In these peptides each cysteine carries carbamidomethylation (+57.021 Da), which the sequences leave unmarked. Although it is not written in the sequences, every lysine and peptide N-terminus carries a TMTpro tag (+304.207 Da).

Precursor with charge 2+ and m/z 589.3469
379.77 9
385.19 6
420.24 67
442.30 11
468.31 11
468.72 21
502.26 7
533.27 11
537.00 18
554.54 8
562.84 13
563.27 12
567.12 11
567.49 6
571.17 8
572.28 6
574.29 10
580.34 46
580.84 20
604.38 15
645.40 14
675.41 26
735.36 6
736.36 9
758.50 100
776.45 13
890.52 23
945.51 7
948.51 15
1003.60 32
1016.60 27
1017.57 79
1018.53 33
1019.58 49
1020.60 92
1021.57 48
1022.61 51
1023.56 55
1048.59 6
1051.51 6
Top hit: DIAATNLR (confident)
PTMs: only the fixed ones
Elemental formula: C44[13C]7H89N13[15N]2O16
Monoisotopic mass: 1176.6787 Da
Error: +0.4 ppm
Bonds covered: 7 of 7
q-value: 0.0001
Source protein: Secreted protein (KY5_0992, A0A291Q2L7)
Position in protein: 223-230
Taxon: Streptomyces formicae
Precursor neutral mass: 1176.679 Da
Order taken from the database: none
Peak assignments:
379.77 9 y7++
385.19 6 y3-NH3
420.24 67 b1
442.30 11 n/a
468.31 11 n/a
468.72 21 n/a
502.26 7 n/a
533.27 11 b2
537.00 18 n/a
554.54 8 n/a
562.84 13 n/a
563.27 12 n/a
567.12 11 n/a
567.49 6 n/a
571.17 8 n/a
572.28 6 n/a
574.29 10 y5
580.34 46 precursor-H2O++
580.84 20 n/a
604.38 15 b3
645.40 14 y6
675.41 26 b4
735.36 6 n/a
736.36 9 n/a
758.50 100 y7
776.45 13 b5
890.52 23 b6
945.51 7 n/a
948.51 15 n/a
1003.60 32 b7
1016.60 27 n/a
1017.57 79 n/a
1018.53 33 n/a
1019.58 49 n/a
1020.60 92 n/a
1021.57 48 n/a
1022.61 51 n/a
1023.56 55 n/a
1048.59 6 n/a
1051.51 6 n/a

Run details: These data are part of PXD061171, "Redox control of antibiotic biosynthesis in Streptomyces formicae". The sample was taken from Streptomyces formicae. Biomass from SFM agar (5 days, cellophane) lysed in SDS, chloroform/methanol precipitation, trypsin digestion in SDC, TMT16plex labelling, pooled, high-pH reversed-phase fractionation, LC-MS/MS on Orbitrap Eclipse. Conditions of this sample: material: whole-cell biomass; medium: SFM agar; time: 5 days growth. The digest was prepared with trypsin. Note that the data were acquired on Orbitrap Eclipse with CID fragmentation. Fragment masses are of low resolution, good to about 0.5 m/z.